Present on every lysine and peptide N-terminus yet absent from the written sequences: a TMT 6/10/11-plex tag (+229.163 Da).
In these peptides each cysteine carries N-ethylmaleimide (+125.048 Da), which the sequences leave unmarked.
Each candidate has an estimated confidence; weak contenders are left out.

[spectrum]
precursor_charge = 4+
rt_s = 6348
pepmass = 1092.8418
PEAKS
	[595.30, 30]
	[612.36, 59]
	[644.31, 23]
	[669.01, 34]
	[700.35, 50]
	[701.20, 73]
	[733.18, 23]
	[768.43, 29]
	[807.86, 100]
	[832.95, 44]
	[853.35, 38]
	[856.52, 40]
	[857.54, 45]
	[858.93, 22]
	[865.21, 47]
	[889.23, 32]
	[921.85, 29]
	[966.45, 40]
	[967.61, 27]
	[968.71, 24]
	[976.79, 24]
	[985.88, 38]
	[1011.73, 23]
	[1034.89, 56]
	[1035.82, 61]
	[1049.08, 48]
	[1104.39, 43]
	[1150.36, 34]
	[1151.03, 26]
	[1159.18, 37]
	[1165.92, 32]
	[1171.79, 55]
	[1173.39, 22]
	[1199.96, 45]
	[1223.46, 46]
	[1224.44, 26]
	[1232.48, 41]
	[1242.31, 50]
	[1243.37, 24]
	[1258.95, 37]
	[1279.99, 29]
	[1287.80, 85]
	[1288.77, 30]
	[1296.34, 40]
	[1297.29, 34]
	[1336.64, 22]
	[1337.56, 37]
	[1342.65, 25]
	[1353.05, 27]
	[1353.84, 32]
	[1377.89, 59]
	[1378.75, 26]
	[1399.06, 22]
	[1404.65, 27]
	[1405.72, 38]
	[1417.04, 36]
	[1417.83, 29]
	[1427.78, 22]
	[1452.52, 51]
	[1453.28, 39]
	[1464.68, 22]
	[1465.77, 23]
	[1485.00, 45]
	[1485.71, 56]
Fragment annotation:
* 644.31 = y6+
* 856.52 = y8+ +PD
* 1034.89 = y17++
* 1232.48 = y20++ +EQH
* 1296.34 = y21++ +Q
* 1353.05 = y22++ +I
* 1417.04 = y23++ +Q(deam)
* 1011.73 = y25+++ +QA
* 1258.95 = y31+++
* 595.30 = b3+ +LHD
* 853.35 = b5+ +EE
* 966.45 = b6+ +I
* 1223.46 = b8+ +QE
* 612.36 = b8++
* 1336.64 = b9+ +L
* 669.01 = b9++
* 1464.68 = b10+ +Q
* 733.18 = b10++
* 768.43 = b11++ +A
* 832.95 = b12++ +Q(deam)
* 1150.36 = b17++
* 1199.96 = b18++ +V
* 1427.78 = b22++
* 1485.71 = b23++ +D
* 1171.79 = b26+++ +VSK
* 1279.99 = b29+++ +PDL
* 1337.56 = b31+++ +TA
* 1399.06 = b33+++ +AL
* 967.61 = b6+ 13C
* 1224.44 = b8+ 13C
* 1465.77 = b10+ 13C
Candidates: {"LHDEEIQELQAQ(deam)IQEQHVQIDVDVSKPDLTAALR": 0.45, "LHDEEIQELQ(deam)AQIQEQHVQIDVDVSKPDLTAALR": 0.20, "LHDEEIQELQAQIQEQ(deam)HVQIDVDVSKPDLTAALR": 0.05, "LHDEEIQELQAQIQ(deam)EQHVQIDVDVSKPDLTAALR": 0.05, "something unlisted": 0.25}
Precursor neutral mass: 4367.338 Da

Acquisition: The sample comes from Mus musculus. The protease here was trypsin. Peptides were fragmented with CID and the spectra were recorded on LTQ Orbitrap Velos. Fragment masses are of low resolution, good to about 0.5 m/z.